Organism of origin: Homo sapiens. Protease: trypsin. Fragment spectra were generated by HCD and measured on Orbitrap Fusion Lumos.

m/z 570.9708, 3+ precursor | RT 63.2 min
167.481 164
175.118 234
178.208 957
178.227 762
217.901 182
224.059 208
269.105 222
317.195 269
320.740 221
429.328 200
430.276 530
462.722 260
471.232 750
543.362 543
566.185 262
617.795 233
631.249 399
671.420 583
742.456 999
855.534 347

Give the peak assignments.
175.118 = y1 +R, 317.195 = y3 +AA, 430.276 = y4 +L, 543.362 = y5 +I, 671.420 = y6 +Q, 742.456 = y7 +A, 855.534 = y8 +L, 269.105 = b2 +HM

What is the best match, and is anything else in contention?
HMESEK[GG]LAQILAAR (prob. 0.99)

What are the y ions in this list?
y1, y3, y4, y5, y6, y7 and y8.

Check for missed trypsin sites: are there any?
Count: 0.